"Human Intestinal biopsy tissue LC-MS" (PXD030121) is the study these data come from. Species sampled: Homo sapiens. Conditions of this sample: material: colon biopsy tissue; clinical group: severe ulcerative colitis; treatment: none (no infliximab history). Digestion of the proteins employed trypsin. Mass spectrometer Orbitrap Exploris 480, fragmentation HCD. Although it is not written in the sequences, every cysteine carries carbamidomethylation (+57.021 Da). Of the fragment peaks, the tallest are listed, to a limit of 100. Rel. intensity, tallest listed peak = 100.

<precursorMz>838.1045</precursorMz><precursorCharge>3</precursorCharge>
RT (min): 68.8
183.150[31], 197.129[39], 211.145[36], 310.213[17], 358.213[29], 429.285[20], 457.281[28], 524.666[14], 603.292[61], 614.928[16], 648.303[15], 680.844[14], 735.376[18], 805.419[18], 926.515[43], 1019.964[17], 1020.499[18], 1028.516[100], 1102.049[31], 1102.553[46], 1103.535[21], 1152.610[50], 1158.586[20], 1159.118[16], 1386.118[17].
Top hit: VPLFPENGLHQQPEPLLPNNMK
Match confidence: 90%
Modifications: none; Formula: C114H178N30O32S; Calculated mass: 2511.2944 Da; Error: -1.1 ppm; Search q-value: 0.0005; Organism: Homo sapiens; Observed mass: 2511.292 Da; Residues whose order the peaks leave open: V1-P2, P5-Q12, P13-E14, P15-L17, P18-K22
Peaks accounted for:
183.150,internal PL-CO
197.129,b2
211.145,internal PL
310.213,b3
358.213,internal PLF
429.285,a4
457.281,b4
603.292,y5
926.515,y8
1028.516,y18++
1102.049,y19++
1102.553,y19++ iso1
1152.610,y10
1158.586,y20++